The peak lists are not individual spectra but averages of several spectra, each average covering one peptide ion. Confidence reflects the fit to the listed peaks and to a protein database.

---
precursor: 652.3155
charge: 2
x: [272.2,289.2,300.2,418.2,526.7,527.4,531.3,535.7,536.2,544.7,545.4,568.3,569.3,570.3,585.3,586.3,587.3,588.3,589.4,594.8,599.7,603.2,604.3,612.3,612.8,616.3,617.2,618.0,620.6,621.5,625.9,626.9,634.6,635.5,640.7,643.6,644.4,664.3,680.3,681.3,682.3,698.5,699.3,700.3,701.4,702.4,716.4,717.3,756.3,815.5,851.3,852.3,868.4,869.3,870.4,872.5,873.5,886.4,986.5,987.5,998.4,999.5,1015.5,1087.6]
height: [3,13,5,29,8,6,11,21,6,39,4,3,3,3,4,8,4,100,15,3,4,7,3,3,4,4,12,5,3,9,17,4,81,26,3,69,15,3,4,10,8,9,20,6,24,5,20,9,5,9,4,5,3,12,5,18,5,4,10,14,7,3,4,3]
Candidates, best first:
* DTTNGNIGLENR (very strong)
Modifications: none; Matched intensity: 60%; Order not shown by the fragments: N11-R12
Identified fragments:
289.2: y2
418.2: y3
531.3: y4
588.3: y5
701.4: y6
815.5: y7
872.5: y8
986.5: y9
1087.6: y10
544.7: y10²⁺
594.8: y11²⁺
603.2: b6
716.4: b7
886.4: b9
1015.5: b10
272.2: y2-NH3
570.3: y5-H2O
300.2: b3-H2O
585.3: b6-H2O
699.3: b7-NH3
756.3: b8-NH3
868.4: b9-H2O
998.4: b10-NH3
987.5: a10
643.6: precursor-H2O²⁺
589.4: y5+i
604.3: b6+i
700.3: b7-NH3+i
702.4: y6+i
717.3: b7+i
873.5: y8+i
999.5: b10-NH3+i

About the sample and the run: The sample under study is from Schizosaccharomyces pombe. Peptide fragmentation: CID. The fragment scans are low resolution (about ±0.5 m/z).